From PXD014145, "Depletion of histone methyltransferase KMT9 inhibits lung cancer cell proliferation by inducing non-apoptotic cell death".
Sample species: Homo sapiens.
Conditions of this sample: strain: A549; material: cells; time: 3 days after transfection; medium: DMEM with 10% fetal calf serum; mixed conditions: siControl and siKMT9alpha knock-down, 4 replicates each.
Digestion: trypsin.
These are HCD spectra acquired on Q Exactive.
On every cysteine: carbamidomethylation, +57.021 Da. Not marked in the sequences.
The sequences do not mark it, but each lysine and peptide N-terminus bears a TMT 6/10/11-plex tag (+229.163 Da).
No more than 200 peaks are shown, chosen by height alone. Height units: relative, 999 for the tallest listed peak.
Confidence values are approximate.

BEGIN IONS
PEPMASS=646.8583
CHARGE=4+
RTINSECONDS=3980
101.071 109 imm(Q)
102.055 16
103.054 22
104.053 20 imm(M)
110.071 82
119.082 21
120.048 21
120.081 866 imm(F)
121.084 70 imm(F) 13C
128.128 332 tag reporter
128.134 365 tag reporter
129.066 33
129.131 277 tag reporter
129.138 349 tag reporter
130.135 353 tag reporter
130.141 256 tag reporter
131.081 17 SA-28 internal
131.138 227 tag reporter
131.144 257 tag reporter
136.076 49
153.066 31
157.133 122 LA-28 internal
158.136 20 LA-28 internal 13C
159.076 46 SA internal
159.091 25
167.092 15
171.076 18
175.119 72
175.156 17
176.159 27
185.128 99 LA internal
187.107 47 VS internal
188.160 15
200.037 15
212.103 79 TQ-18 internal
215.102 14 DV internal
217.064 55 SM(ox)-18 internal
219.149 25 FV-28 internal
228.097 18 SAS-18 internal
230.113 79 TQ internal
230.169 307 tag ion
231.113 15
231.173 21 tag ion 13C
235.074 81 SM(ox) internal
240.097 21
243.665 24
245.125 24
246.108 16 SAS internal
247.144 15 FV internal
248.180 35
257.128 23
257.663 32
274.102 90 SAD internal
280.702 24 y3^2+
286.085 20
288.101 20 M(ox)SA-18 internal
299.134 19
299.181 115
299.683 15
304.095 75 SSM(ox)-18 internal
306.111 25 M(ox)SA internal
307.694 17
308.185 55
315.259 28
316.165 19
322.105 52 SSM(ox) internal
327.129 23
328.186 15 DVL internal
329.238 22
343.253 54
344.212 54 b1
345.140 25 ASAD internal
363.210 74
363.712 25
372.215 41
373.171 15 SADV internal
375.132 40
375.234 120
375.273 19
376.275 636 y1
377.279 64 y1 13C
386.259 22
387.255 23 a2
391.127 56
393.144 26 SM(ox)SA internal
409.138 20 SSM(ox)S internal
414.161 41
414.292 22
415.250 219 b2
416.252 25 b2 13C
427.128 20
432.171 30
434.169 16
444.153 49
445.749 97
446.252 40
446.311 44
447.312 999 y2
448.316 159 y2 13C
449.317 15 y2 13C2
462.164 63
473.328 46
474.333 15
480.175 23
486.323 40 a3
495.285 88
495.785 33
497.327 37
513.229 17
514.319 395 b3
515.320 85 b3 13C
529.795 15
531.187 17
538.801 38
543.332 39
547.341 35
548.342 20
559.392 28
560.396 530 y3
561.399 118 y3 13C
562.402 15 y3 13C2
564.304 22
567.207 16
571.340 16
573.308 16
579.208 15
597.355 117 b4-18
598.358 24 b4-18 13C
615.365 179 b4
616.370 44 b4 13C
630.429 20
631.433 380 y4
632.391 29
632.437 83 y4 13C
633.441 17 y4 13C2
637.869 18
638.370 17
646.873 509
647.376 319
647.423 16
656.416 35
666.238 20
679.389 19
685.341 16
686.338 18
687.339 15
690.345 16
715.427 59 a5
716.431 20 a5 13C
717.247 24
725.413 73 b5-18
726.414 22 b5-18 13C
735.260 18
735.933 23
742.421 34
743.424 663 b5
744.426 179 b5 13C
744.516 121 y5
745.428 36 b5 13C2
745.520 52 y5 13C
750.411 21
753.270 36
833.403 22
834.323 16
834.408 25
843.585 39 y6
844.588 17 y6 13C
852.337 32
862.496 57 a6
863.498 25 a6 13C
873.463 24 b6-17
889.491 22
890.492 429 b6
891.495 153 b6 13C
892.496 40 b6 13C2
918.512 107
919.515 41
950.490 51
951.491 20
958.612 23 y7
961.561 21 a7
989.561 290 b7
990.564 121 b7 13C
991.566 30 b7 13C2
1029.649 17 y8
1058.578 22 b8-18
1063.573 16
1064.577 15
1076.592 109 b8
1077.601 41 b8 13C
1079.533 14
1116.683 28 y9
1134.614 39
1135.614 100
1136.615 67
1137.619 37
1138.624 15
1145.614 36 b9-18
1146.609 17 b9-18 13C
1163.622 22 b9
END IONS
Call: NAVTQFVSSM(ox)SASADVLALAK, 0.99
Elemental formula: C107[13C]8H192N26[15N]2O36S
Error: +2.2 ppm
Matched intensity: 74%
Cleavages seen: 18 of 20
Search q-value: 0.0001
Order not shown by the fragments: M10-A12